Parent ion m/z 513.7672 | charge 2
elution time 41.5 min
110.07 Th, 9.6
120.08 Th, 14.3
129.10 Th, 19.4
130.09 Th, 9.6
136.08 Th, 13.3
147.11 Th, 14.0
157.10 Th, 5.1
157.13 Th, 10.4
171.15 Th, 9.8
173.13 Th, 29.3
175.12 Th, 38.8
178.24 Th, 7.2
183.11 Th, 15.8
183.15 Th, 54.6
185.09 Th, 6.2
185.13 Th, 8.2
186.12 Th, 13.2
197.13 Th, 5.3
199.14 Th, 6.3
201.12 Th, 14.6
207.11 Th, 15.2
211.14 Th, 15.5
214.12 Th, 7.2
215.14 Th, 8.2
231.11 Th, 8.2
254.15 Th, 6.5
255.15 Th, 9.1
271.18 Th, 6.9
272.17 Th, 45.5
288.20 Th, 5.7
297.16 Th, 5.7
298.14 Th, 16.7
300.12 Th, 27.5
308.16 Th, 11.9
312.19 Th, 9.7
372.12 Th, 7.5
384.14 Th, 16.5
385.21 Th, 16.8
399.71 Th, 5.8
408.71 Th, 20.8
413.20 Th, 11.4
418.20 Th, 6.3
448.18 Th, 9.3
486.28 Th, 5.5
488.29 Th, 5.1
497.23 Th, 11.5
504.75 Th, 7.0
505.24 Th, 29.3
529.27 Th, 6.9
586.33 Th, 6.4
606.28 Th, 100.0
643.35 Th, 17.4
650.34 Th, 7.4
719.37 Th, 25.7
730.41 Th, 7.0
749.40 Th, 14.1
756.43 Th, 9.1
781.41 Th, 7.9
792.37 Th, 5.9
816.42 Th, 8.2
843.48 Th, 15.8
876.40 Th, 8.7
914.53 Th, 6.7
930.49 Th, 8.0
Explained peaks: 175.12 y1 +R; 418.20 y3 +QD; 505.24 y4 +S; 606.28 y5 +T; 719.37 y6 +I; 816.42 y7 +P; 408.71 y7²⁺; 308.16 b3 +[-17.0265]-QVP; 399.71 y7-H2O²⁺; 183.11 a2; 312.19 PIT internal
Candidate peptides: {"[-17.0265]-QVPITSQDR": "99%"}
Mods: cyclisation to pyroglutamate on the N-terminus; Elemental formula: C43H71N13O16; Precursor mass error: +5.5 ppm; Intensity explained: 30%; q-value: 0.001; Measured neutral mass: 1025.520 Da; Residues whose order the peaks leave open: Q1-V2, Q7-D8

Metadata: Biological source: Moorella thermoacetica ATCC 39073. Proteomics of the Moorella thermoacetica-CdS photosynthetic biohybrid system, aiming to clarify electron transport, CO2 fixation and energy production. Sample conditions: strain: ATCC 39073. The peptides result from digestion with trypsin. These are HCD spectra acquired on Orbitrap Fusion Lumos.